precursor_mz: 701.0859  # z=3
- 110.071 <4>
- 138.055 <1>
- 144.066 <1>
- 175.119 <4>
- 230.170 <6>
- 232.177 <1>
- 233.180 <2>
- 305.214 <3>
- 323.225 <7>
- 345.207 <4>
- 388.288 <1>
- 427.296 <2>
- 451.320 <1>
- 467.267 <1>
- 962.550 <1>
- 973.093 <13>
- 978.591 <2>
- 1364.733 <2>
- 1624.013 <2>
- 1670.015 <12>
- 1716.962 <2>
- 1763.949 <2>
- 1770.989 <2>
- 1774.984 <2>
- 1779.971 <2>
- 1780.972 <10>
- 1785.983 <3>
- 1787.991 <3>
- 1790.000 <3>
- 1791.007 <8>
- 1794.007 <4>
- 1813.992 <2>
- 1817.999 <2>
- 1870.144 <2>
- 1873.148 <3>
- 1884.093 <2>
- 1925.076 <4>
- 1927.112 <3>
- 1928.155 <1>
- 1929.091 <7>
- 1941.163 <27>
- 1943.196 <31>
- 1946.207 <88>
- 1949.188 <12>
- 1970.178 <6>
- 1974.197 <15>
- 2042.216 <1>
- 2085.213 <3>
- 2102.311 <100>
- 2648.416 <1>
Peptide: [TMTpro]-K[TMTpro]QEEEEIK[TMTpro]R
Confidence: highly likely
Modifications: a TMTpro tag on the N-terminus, a TMTpro tag on K1 and a TMTpro tag on K8 | Precursor error: -0.1 ppm | Explained intensity: 3% | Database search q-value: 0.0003 | Protein match: IQ motif and Sec7 domain ArfGEF 2 (Iqsec2, A0A8I6GKX8) | Protein positions: 307-315 | Organism: Rattus norvegicus | Neutral mass: 2100.236 Da | Order taken from the database: Q2-E4, E5-K8
Peak annotations: 175.119: y1 | 305.214: cleaved tag | 978.591: y5 | 1364.733: y8 | 1927.112: b8

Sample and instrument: The sample analysed here came from Rattus norvegicus. Digestion: trypsin. Instrument for these spectra: Q Exactive HF.